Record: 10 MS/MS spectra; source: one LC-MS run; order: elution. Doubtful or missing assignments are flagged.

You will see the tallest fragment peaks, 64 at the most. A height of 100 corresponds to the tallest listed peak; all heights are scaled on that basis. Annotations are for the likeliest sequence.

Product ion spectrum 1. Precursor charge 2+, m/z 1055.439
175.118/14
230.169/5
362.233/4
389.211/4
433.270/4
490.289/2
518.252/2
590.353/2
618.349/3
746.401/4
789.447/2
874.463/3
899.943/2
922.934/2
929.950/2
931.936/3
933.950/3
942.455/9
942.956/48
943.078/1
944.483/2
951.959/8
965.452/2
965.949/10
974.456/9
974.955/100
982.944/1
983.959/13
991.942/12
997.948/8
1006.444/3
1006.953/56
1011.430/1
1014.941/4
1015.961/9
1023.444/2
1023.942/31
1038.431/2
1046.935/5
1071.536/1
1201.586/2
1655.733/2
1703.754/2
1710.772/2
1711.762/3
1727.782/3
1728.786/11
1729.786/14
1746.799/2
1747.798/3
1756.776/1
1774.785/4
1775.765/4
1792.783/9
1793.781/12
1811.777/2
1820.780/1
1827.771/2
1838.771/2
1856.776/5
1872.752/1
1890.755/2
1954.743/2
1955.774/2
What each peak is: 175.118 (y1 +R) | 389.211 (y3 +VD) | 518.252 (y4 +E) | 362.233 (b1 +[TMTpro]-G) | 433.270 (b2 +A) | 490.289 (b3 +G) | 618.349 (b4 +Q) | 746.401 (b5 +Q) | 874.463 (b6 +Q) | 1023.444 (b7-H2O) | 1071.536 (b8-H3PO4) | 590.353 (a4) | 1006.444 (parent-H3PO4 2+) | 1046.935 (parent-NH3 2+)
Proposed peptide: [TMTpro]-GAGQQQS[Phospho]QEM[Oxidation]M[Oxidation]EVDR
Estimated probability: 90%
Molecular formula: C73[13C]7H134N23[15N]2O35PS2; Backbone bonds with an ion: 9 of 14; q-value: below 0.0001

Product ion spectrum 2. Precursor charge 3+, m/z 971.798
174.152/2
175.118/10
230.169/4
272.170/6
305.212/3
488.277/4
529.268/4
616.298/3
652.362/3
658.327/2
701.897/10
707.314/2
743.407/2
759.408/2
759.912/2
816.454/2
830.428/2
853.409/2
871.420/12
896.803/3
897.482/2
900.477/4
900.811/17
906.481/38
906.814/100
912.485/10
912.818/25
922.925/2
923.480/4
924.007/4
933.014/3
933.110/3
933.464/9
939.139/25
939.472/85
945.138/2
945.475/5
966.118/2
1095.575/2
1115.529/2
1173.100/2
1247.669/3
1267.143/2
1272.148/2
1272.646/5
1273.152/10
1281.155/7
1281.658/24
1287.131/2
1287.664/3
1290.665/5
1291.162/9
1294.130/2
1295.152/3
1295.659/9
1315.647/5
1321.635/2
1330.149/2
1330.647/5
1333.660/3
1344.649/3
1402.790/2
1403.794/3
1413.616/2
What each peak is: 175.118 (y1 +R) | 529.268 (y4 +PQE) | 616.298 (y5 +S) | 871.420 (y8 +PSA) | 652.362 (y9 2+ +K[TMTpro]) | 1402.790 (y10 +V) | 701.897 (y10 2+) | 759.408 (y11 2+ +D) | 853.409 (y8-H2O) | 1413.616 (b10-H3PO4) | 707.314 (b10-H3PO4 2+) | 939.139 (parent-H3PO4 3+) | 966.118 (parent-NH3 3+) | 305.212 (cleaved tag) | 759.912 (y11 2+ isotope) | 1403.794 (y10 isotope)
Proposed peptide: [TMTpro]-S[Phospho]RSGSS[Phospho]QELDVK[TMTpro]PSASPQER
Estimated probability: 20%
Alternatives: [TMTpro]-S[Phospho]RSGS[Phospho]SQELDVK[TMTpro]PSASPQER (prob. 20%); [TMTpro]-SRSGS[Phospho]S[Phospho]QELDVK[TMTpro]PSASPQER (prob. 15%); [TMTpro]-S[Phospho]RS[Phospho]GSSQELDVK[TMTpro]PSASPQER (prob. 10%)

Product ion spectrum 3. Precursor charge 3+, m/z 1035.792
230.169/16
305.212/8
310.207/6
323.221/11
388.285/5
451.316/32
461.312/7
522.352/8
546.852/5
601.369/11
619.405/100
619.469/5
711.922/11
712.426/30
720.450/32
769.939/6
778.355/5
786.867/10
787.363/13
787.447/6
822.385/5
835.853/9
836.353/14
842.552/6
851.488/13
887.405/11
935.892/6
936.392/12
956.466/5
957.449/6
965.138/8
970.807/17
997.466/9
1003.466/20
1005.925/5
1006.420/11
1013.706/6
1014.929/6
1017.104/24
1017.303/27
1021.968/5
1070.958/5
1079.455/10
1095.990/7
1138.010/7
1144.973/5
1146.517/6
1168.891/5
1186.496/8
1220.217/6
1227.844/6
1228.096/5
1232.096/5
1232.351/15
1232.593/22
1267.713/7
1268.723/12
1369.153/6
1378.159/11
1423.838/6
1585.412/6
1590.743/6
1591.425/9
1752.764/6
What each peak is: 451.316 (y1 +K[TMTpro]) | 522.352 (y2 +A) | 619.405 (y3 +P) | 310.207 (y3 2+) | 720.450 (y4 +T) | 851.488 (y5 +M) | 461.312 (b1 +[TMTpro]-R) | 956.466 (b5) | 601.369 (b3-H3PO4) | 787.447 (b4-H3PO4) | 835.853 (b12-H3PO4 2+) | 935.892 (b14-H3PO4 2+) | 1014.929 (b16-H3PO4 2+) | 305.212 (cleaved tag) | 836.353 (b12-H3PO4 2+ isotope) | 936.392 (b14-H3PO4 2+ isotope)
Proposed peptide: [TMTpro]-RAS[Phospho]WAS[Phospho]ENGETDAEGTQMTPAK[TMTpro]
Estimated probability: 75%
Alternatives: [TMTpro]-RAS[Phospho]WASENGET[Phospho]DAEGTQMTPAK[TMTpro] (prob. 20%)
Species: Homo sapiens

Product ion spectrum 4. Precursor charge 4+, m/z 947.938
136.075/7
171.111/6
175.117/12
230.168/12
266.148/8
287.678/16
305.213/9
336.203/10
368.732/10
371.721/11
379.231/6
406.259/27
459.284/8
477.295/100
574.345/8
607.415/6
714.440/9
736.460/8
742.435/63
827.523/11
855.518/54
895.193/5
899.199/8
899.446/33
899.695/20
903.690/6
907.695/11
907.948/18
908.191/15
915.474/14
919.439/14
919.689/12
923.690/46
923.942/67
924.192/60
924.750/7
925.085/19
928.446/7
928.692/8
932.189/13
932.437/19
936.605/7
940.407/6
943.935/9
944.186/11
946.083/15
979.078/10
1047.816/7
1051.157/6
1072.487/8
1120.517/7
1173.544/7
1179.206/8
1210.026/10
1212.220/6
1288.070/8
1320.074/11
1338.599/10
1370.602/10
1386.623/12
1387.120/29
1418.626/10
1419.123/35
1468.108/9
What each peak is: 175.117 (y1 +R) | 607.415 (y2 +K[TMTpro]) | 736.460 (y3 +E) | 368.732 (y3 2+) | 923.942 (y12 2+) | 406.259 (b1 +[TMTpro]-T) | 477.295 (b2 +A) | 574.345 (b3 +P) | 742.435 (b5 +PA) | 855.518 (b6 +L) | 1418.626 (y21-H3PO4 2+) | 459.284 (b2-H2O) | 1173.544 (b19-H3PO4 2+) | 714.440 (a5) | 827.523 (a6) | 266.148 (internal APP) | 379.231 (internal PPAL) | 136.075 (imm Y) | 305.213 (cleaved tag)
Proposed peptide: [TMTpro]-TAPPALPTGYDS[Phospho]EEEEESRPM[Oxidation]SYDEK[TMTpro]R
Estimated probability: 45%
Alternatives: [TMTpro]-TAPPALPT[Phospho]GYDSEEEEESRPM[Oxidation]SYDEK[TMTpro]R (prob. 30%); [TMTpro]-TAPPALPTGYDSEEEEES[Phospho]RPM[Oxidation]SYDEK[TMTpro]R (prob. 5%)

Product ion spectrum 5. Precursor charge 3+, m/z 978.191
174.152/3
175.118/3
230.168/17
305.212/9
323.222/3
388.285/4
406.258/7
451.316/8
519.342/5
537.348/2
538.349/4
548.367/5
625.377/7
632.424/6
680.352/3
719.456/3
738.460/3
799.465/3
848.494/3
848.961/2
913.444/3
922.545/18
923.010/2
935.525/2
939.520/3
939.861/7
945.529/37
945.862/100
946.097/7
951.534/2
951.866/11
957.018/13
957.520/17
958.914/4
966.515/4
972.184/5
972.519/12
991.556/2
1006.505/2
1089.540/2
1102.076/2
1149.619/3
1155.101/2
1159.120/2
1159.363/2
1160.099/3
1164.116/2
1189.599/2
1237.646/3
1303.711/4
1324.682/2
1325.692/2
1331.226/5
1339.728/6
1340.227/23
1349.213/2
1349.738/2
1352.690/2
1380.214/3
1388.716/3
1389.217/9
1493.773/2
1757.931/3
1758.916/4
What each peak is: 451.316 (y1 +K[TMTpro]) | 538.349 (y2 +S) | 625.377 (y3 +S) | 738.460 (y4 +L) | 922.545 (y6 +PS) | 1089.540 (y7 +S[Phospho]) | 406.258 (b1 +[TMTpro]-T) | 519.342 (b2 +L) | 632.424 (b3 +L) | 719.456 (b4 +S) | 848.494 (b5 +E) | 935.525 (b6 +S) | 1237.646 (b9 +SSQ) | 1324.682 (b10 +S) | 991.556 (y7-H3PO4) | 799.465 (y10-H3PO4 2+) | 1102.076 (y16-H3PO4 2+) | 957.018 (b13-H3PO4 2+) | 1189.599 (b17-NH3 2+) | 945.529 (parent-H3PO4 3+) | 972.184 (parent-H2O 3+) | 972.519 (parent-NH3 3+) | 305.212 (cleaved tag) | 945.862 (parent-H3PO4 3+ isotope) | 957.520 (b13-H3PO4 2+ isotope) | 1325.692 (b10 isotope)
Proposed peptide: [TMTpro]-TLLSESSSQSSK[TMTpro]S[Phospho]PSLSSK[TMTpro]
Estimated probability: 98%
Molecular formula: C103[13C]21H214N25[15N]6O46P; Backbone bonds with an ion: 14 of 18; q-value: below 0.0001; Species: Homo sapiens

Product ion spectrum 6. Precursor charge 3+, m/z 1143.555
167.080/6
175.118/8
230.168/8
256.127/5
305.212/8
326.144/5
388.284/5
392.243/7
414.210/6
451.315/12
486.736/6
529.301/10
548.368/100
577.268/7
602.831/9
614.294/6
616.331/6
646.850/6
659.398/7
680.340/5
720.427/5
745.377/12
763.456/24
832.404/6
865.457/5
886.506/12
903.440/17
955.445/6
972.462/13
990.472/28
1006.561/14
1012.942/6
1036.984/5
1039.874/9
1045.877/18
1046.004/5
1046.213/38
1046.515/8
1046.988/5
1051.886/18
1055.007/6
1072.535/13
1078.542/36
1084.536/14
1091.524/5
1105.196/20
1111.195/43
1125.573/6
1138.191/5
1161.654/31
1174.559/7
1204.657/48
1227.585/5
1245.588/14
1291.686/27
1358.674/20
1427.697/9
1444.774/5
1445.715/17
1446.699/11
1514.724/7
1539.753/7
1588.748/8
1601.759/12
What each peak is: 451.315 (y1 +K[TMTpro]) | 548.368 (y2 +P) | 763.456 (y4 +SQ) | 1006.561 (y6 +GW) | 1204.657 (y8 +PT) | 602.831 (y8 2+) | 1291.686 (y9 +S) | 865.457 (y13 2+) | 392.243 (b1 +[TMTpro]-S) | 529.301 (b2 +H) | 616.331 (b3 +S) | 745.377 (b4 +E) | 832.404 (b5 +S) | 903.440 (b6 +A) | 990.472 (b7 +S) | 1174.559 (b9 +PS) | 1245.588 (b10 +A) | 1358.674 (b11 +L) | 1445.715 (b12 +S) | 1012.942 (b17 2+) | 659.398 (y3-NH3) | 972.462 (b7-H2O) | 486.736 (b7-H2O 2+) | 1227.585 (b10-H2O) | 614.294 (b10-H2O 2+) | 1427.697 (b12-H2O) | 1514.724 (b13-H2O) | 1601.759 (b14-H3PO4) | 256.127 (internal ASP) | 326.144 (internal PNN) | 305.212 (cleaved tag)
Proposed peptide: [TMTpro]-SHSESASPSALSSS[Phospho]PNNLSPTGWSQPK[TMTpro]
Estimated probability: 75%
Alternatives: [TMTpro]-SHSESASPSALSS[Phospho]SPNNLSPTGWSQPK[TMTpro] (prob. 20%)
Species: Homo sapiens

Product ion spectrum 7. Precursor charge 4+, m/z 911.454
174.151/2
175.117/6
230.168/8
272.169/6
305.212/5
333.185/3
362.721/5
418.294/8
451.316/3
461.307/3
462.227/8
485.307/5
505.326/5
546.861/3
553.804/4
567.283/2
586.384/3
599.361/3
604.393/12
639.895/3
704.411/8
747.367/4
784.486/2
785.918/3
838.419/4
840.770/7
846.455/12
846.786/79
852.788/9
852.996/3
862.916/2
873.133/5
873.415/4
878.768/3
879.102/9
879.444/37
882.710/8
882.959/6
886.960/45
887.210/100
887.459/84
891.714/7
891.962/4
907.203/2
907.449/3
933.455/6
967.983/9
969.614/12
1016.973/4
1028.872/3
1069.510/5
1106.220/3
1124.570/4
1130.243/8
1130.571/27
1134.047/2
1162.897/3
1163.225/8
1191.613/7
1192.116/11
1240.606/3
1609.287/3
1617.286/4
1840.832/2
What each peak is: 175.117 (y1 +R) | 333.185 (y3 +SA) | 462.227 (y4 +E) | 553.804 (y7 2+ +PK[TMTpro]D) | 747.367 (y10 2+ +EEE) | 418.294 (b1 +[TMTpro]-L) | 546.861 (b4 2+ +LK[TMTpro]E) | 639.895 (b6 2+ +GE) | 704.411 (b7 2+ +E) | 852.996 (b10 2+ +PTV) | 1840.832 (y13-H3PO4) | 1069.510 (y16-H3PO4 2+) | 886.960 (parent-H3PO4 4+) | 907.203 (parent-NH3 4+) | 305.212 (cleaved tag) | 887.210 (parent-H3PO4 4+ isotope) | 887.459 (parent-H3PO4 4+ 2nd isotope) | 907.449 (parent-NH3 4+ isotope)
Proposed peptide: [TMTpro]-LLK[TMTpro]EGEEPTVYS[Phospho]DEEEPK[TMTpro]DESAR
Estimated probability: 75%
Alternatives: [TMTpro]-LLK[TMTpro]EGEEPTVY[Phospho]SDEEEPK[TMTpro]DESAR (prob. 10%)
Species: Homo sapiens

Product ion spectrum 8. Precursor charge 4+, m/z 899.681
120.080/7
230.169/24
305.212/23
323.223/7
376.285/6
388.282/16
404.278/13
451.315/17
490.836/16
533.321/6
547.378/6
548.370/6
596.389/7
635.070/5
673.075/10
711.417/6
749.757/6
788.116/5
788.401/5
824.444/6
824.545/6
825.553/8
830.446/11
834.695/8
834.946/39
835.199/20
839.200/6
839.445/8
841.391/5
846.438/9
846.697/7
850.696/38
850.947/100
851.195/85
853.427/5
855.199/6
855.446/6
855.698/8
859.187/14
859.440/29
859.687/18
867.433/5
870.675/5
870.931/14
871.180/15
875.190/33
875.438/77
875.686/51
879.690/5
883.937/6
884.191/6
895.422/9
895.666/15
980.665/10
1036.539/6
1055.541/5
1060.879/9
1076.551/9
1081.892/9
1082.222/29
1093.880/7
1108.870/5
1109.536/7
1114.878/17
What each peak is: 451.315 (y1 +K[TMTpro]) | 980.665 (y3 +PK[TMTpro]) | 490.836 (y3 2+) | 547.378 (y4 2+ +L) | 596.389 (y7 3+ +FNK[TMTpro]) | 673.075 (y9 3+ +DD) | 711.417 (y10 3+ +D) | 749.757 (y11 3+ +D) | 404.278 (b1 +[TMTpro]-V) | 533.321 (b2 +E) | 376.285 (a1) | 875.190 (parent-H3PO4 4+) | 895.422 (parent-NH3 4+) | 120.080 (imm F) | 305.212 (cleaved tag) | 875.438 (parent-H3PO4 4+ isotope) | 875.686 (parent-H3PO4 4+ 2nd isotope) | 895.666 (parent-NH3 4+ isotope)
Proposed peptide: [TMTpro]-VEM[Oxidation]YS[Phospho]GS[Phospho]DDDDDFNK[TMTpro]LPK[TMTpro]K[TMTpro]
Estimated probability: 40%
Alternatives: [TMTpro]-VEM[Oxidation]Y[Phospho]S[Phospho]GSDDDDDFNK[TMTpro]LPK[TMTpro]K[TMTpro] (prob. 30%); [TMTpro]-VEM[Oxidation]Y[Phospho]SGS[Phospho]DDDDDFNK[TMTpro]LPK[TMTpro]K[TMTpro] (prob. 30%)
Species: Homo sapiens

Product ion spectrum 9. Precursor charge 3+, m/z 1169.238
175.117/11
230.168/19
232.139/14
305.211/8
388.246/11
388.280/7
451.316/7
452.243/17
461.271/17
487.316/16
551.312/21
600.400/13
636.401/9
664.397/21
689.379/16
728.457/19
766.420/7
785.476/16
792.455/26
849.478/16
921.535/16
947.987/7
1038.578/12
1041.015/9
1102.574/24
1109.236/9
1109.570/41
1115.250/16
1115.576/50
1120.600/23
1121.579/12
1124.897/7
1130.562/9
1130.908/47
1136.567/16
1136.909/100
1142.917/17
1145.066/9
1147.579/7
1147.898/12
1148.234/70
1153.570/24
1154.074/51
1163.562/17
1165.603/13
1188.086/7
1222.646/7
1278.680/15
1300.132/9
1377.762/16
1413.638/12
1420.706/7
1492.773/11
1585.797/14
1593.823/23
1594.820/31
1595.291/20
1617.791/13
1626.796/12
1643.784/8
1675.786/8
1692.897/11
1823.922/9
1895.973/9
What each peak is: 175.117 (y1 +R) | 232.139 (y2 +G) | 921.535 (y5 +QK[TMTpro]E) | 461.271 (y5 2+) | 1165.603 (y7 +ED) | 1278.680 (y8 +L) | 1377.762 (y9 +V) | 689.379 (y9 2+) | 1492.773 (y10 +D) | 1593.823 (y11 +T) | 1692.897 (y12 +V) | 1823.922 (y13 +M) | 947.987 (y14 2+ +A) | 1041.015 (y16 2+ +GE) | 1153.570 (y18 2+ +PQ) | 452.243 (b1 +[TMTpro]-M[Oxidation]) | 551.312 (b2 +V) | 664.397 (b3 +I) | 792.455 (b4 +Q) | 849.478 (b5 +G) | 1147.579 (y7-H2O) | 1145.066 (y18-NH3 2+) | 1188.086 (y19-H3PO4 2+) | 487.316 (b2-CH4SO) | 600.400 (b3-CH4SO) | 728.457 (b4-CH4SO) | 785.476 (b5-CH4SO) | 1102.574 (b8-H3PO4) | 636.401 (a3) | 1136.567 (parent-H3PO4 3+) | 1147.898 (parent-CH4SO 3+) | 1163.562 (parent-NH3 3+) | 305.211 (cleaved tag) | 1154.074 (y18 2+ isotope) | 1594.820 (y11 isotope)
Proposed peptide: [TMTpro]-M[Oxidation]VIQGPSS[Phospho]PQGEAMVTDVLEDQK[TMTpro]EGR
Estimated probability: 95%
Molecular formula: C132[13C]14H244N35[15N]4O53PS2; Backbone bonds with an ion: 18 of 25; Species: Homo sapiens

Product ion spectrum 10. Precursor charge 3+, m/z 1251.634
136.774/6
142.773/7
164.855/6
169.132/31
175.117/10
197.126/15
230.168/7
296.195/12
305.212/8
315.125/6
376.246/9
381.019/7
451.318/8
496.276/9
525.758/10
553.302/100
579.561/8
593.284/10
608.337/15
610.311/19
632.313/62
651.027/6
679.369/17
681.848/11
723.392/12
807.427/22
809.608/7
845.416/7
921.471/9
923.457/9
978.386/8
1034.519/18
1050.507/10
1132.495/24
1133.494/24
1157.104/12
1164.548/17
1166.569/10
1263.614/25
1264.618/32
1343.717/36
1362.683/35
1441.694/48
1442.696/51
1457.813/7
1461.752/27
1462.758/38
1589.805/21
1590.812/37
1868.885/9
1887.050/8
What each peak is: 175.117 (y1 +R) | 553.302 (y5) | 1132.495 (y10) | 1441.694 (y13 +PVI) | 1868.885 (y17) | 376.246 (b1 +[TMTpro]-A) | 608.337 (b3 +TM) | 679.369 (b4 +A) | 807.427 (b5 +Q) | 921.471 (b6 +N) | 1050.507 (b7 +E) | 1164.548 (b8 +N) | 1263.614 (b9 +V) | 1362.683 (b10 +V) | 1461.752 (b11 +V) | 1589.805 (b12 +Q) | 1034.519 (y10-H3PO4) | 1343.717 (y13-H3PO4) | 169.132 (internal PV-CO) | 197.126 (internal PV) | 296.195 (internal PVV) | 315.125 (internal AEN) | 610.311 (internal PVVAEN) | 305.212 (cleaved tag) | 1133.494 (y10 isotope) | 1264.618 (b9 isotope) | 1442.696 (y13 isotope) | 1462.758 (b11 isotope) | 1590.812 (b12 isotope)
Proposed peptide: [TMTpro]-ATMAQNENVVVQPVVAENIPVIPLSDS[Phospho]PPPSR
Estimated probability: 85%
Alternatives: [TMTpro]-ATMAQNENVVVQPVVAENIPVIPLS[Phospho]DSPPPSR (prob. 15%)
Molecular formula: C155[13C]7H268N41[15N]2O54PS; Backbone bonds with an ion: 16 of 31; Species: Homo sapiens

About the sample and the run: The study's record names Homo sapiens and Bos taurus. Sample details: strain: Expi293; material: cell line tryptic peptides; treatment: pooled quench conditions; extract: phosphopeptide enriched (Zr IMAC); pooled channels: Tris, hydroxylamine, methylamine quench. Digest: trypsin. Spectra were recorded on Orbitrap Ascend using HCD fragmentation.